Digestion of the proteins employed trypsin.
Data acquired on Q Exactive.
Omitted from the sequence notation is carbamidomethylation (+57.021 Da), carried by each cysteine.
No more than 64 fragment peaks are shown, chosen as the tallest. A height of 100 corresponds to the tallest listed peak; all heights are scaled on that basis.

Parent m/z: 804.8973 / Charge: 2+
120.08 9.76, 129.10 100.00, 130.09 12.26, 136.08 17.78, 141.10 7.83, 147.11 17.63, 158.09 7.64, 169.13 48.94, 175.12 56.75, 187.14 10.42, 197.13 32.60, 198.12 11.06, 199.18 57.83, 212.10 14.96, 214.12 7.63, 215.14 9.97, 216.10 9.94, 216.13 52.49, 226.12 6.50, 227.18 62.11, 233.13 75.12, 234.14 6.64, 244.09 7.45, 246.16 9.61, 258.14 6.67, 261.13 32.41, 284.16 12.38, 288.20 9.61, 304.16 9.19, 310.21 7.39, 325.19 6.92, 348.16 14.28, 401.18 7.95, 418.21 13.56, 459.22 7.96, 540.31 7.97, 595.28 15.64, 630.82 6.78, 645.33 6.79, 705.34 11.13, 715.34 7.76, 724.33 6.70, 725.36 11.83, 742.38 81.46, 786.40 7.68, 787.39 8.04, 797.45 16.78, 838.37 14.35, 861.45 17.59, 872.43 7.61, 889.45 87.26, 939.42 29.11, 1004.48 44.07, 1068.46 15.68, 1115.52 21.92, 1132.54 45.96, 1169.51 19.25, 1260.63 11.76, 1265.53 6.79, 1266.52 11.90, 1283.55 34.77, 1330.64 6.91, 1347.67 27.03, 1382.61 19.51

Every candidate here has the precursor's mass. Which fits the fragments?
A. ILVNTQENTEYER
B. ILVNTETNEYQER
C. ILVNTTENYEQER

B
Matched b and y ions per candidate: 7 for A, 11 for B and 9 for C.

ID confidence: 99%
Matched peaks: 227.18 b2, 199.18 a2, 175.12 y1, 1283.55 y10, 939.42 y7, 1382.61 y11, 1169.51 y9, 136.08 immonium Y, 1068.46 y8, 595.28 y4, 838.37 y6, 1266.52 y10-NH3, 304.16 y2, 158.09 y1-NH3, 724.33 y5
Likely co-fragmented peptide: M[+15.9949]ISKQDFPNINER/2 at m/z 804.40, with 261.13 b2, 348.16 b3, 418.21 y3, 645.33 y5, 742.38 y6, 889.45 y7, 1004.48 y8, 1132.54 y9, 1260.63 y10, 1347.67 y11